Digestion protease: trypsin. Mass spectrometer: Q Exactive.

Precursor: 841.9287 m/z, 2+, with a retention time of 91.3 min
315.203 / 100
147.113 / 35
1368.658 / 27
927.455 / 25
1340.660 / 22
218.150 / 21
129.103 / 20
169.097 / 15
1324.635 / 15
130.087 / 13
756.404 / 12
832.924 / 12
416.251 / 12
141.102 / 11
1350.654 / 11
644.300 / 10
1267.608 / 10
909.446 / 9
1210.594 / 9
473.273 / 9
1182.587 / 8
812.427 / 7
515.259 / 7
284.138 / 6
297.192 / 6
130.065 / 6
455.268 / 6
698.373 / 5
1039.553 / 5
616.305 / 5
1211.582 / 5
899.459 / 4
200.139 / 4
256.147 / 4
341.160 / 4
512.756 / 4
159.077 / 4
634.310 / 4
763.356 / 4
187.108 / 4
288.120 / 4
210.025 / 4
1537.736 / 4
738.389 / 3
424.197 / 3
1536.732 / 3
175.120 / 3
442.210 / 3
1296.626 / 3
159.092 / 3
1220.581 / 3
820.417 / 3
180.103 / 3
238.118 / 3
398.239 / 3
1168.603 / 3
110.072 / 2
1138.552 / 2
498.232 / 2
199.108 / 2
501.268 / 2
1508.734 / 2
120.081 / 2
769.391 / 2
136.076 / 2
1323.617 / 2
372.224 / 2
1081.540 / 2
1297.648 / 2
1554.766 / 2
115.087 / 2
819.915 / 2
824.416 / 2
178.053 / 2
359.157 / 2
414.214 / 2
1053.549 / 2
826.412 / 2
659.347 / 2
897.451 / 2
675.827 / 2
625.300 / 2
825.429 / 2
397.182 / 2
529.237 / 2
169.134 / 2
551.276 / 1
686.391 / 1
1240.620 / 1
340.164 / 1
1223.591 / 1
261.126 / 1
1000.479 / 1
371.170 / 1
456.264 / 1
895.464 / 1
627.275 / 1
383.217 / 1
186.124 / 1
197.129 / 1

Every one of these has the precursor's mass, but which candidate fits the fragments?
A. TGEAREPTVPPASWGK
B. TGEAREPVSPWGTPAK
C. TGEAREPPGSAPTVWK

B. Count the b and y ions that match: 10 for A, 21 for B and 12 for C.

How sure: 99%
Fragment annotation:
ion	m/z
y3	315.203
y1	147.113
b13	1368.658
b9	927.455
a13	1340.660
y2	218.150
y1-H2O	129.103
int. PA	169.097
y1-NH3	130.087
y7	756.404
p-H2O^2	832.924
y4	416.251
int. PA-CO	141.102
b13-H2O	1350.654
b6	644.300
b12	1267.608
b9-H2O	909.446
b11	1210.594
y5	473.273
a11	1182.587
b5	515.259
int. PW	284.138
y3-H2O	297.192
y13^2	698.373
y10	1039.553
a6	616.305
a9	899.459
y2-H2O	200.139
int. PW-CO	256.147
int. PWG	341.160
b10^2	512.756
b2	159.077
b12^2	634.310
int. VS	187.108
b3	288.120
y7-H2O	738.389
int. PWGT	442.210
imm(W)	159.092
y4-H2O	398.239
y11	1168.603
b5-NH3	498.232
int. TP	199.108
b4	359.157
y8-NH3	826.412
y6	659.347
b13-H2O^2	675.827
b12-H2O^2	625.300
y8-H2O	825.429
int. PV-CO	169.134
int. SPW	371.170
b6-NH3	627.275
int. PV	197.129